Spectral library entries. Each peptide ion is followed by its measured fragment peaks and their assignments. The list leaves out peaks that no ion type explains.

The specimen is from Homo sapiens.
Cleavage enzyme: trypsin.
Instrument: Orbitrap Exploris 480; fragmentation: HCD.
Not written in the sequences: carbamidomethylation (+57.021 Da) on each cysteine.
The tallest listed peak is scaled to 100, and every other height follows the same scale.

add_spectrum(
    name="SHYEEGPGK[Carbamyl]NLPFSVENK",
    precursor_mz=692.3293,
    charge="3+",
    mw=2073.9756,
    m_z=np.array([129.101,217.133,225.097,245.128,261.154,372.188,388.159,390.197,410.711,489.266,506.211,514.725,517.203,560.269,563.233,571.745,576.297,619.772,628.294,646.238,703.264,723.365,803.391,820.416,857.340,933.498,1011.414,1047.548,1125.449,1142.479,1238.541,1255.577]),
    intensity=np.array([9,5,18,4,8,5,8,8,25,5,9,4,6,6,6,5,13,6,7,12,18,11,6,100,14,8,6,10,10,9,4,4]),
    label=["y1-H2O","int. PF-CO","b2","int. PF","y2","y3-H2O","b3","y3","y7^2","y4","b9-NH3^2","b9^2","b4","int. PFSVE","b10-NH3^2","b10^2","y5","b11-NH3^2","b11^2","b5","b6","y6","y7-NH3","y7","b8","y8","b9-NH3","y9","b10-NH3","b10","b11-NH3","b11"]
)
Probability correct: 90%